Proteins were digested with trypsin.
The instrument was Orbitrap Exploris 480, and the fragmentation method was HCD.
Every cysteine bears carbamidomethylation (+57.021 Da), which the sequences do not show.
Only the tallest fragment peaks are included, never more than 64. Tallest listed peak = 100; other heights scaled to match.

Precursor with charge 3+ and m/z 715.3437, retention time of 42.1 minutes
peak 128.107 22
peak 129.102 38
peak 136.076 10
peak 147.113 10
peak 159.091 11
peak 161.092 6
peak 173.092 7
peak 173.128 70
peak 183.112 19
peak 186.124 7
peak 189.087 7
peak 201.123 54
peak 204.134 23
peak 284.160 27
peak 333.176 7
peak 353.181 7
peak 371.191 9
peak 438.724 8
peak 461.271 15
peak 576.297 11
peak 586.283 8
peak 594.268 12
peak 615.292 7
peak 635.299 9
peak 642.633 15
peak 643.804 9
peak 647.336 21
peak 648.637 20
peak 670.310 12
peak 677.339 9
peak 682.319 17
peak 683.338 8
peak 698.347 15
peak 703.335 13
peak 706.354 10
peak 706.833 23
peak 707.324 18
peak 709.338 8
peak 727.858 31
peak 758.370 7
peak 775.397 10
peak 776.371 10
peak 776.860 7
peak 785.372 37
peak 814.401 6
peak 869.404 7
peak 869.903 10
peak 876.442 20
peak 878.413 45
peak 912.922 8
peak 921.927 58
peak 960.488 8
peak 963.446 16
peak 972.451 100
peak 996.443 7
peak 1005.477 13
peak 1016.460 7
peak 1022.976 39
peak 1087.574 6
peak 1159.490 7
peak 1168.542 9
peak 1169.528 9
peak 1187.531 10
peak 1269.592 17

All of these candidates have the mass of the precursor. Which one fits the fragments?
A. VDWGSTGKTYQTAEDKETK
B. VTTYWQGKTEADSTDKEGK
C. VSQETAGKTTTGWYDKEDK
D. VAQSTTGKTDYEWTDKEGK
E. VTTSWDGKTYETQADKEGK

Candidate E. Matched b and y ion counts: 2 for A, 11 for B, 2 for C, 7 for D and 20 for E.

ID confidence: 0.99
Fragment matches: y1 at 147.113, y2 at 204.134, y3 at 333.176, y4 at 461.271, y5 at 576.297, y6 at 647.336, y7 at 775.397, y8 at 876.442, y8^2 at 438.724, y9 at 1005.477, y10 at 1168.542, y11 at 1269.592, y11^2 at 635.299, y13^2 at 727.858, y14^2 at 785.372, y15^2 at 878.413, y16^2 at 921.927, y17^2 at 972.451, y17^3 at 648.637, y18^2 at 1022.976, y18^3 at 682.319, b2 at 201.123, y1-H2O at 129.102, y2-H2O at 186.124, y7-NH3 at 758.370, y14-H2O^2 at 776.371, y14-NH3^2 at 776.860, y15-H2O^2 at 869.404, y15-NH3^2 at 869.903, y16-H2O^2 at 912.922, y17-H2O^2 at 963.446, b2-H2O at 183.112, b3-H2O at 284.160, b4-H2O at 371.191, a2 at 173.128, precursor-H2O^3 at 709.338, int TS-CO at 161.092, int TS at 189.087, imm(Y) at 136.076, imm(W) at 159.091